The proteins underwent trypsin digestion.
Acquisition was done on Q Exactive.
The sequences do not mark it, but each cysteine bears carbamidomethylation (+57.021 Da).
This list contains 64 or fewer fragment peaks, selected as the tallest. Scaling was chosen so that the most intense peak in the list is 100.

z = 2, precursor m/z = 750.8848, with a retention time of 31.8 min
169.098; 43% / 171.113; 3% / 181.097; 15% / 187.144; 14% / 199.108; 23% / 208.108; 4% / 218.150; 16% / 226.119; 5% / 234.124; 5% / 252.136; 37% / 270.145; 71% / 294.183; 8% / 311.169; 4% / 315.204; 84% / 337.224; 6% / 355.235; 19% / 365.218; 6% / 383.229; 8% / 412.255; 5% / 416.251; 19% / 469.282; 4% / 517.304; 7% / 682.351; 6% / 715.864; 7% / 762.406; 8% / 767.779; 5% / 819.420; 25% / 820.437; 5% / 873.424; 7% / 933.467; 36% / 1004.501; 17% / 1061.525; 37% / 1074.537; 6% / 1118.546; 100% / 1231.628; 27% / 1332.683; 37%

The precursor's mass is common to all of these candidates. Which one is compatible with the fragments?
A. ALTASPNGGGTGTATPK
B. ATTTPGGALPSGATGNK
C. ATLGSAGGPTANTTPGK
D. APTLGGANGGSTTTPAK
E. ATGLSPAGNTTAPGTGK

Candidate D: APTLGGANGGSTTTPAK. b and y ions that find a matching peak: 2 for A, 0 for B, 0 for C, 16 for D and 0 for E.

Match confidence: 99%
Identified fragments: {"b2": 169.10, "int LG": 171.11, "int PT-H2O": 181.10, "int PT": 199.11, "y2": 218.15, "b3-H2O": 252.14, "b3": 270.15, "y3": 315.20, "a4": 355.24, "b4-H2O": 365.22, "b4": 383.23, "y4": 416.25, "y5": 517.30, "b8": 682.35, "y8": 762.41, "y9": 819.42, "y10": 933.47, "y11": 1004.50, "y12": 1061.53, "y13": 1118.55, "y14": 1231.63, "y15": 1332.68}